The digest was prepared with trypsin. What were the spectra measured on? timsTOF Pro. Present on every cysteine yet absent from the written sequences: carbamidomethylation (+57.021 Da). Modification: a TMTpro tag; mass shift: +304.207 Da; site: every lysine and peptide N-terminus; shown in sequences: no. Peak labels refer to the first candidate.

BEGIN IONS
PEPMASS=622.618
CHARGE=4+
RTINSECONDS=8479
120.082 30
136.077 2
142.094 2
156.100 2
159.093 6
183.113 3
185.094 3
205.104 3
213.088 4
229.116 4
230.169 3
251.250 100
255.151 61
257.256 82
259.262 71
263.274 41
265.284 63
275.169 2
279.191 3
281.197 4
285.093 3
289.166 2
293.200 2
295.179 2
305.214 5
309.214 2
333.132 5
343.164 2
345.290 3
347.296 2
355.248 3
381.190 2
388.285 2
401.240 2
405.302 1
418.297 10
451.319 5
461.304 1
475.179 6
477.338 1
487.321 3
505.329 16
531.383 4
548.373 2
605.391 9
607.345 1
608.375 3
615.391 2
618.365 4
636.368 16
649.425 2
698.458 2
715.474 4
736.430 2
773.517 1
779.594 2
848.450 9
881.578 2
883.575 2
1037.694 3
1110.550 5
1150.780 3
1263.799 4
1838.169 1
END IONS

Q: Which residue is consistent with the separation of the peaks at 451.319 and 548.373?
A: The match is proline (P): gap 97.054, residue mass 97.053.

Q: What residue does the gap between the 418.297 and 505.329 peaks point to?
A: A gap of 87.032 fits serine (S), residue mass 87.032.

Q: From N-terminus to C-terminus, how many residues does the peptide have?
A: 14 residues.

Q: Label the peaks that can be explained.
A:
451.319 → y1 +K
548.373 → y2 +P
605.391 → y3 +G
1037.694 → y4 +K
1150.780 → y5 +L
418.297 → b1 +I
505.329 → b2 +S
636.368 → b3 +M
848.450 → b5 +PD
1110.550 → b7 +FD
487.321 → b2-H2O
477.338 → a2
608.375 → a3
618.365 → p-NH3++++
120.082 → imm. F
305.214 → whole tag

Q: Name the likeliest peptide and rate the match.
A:
  ISMPDFDLNLKGPK: 0.99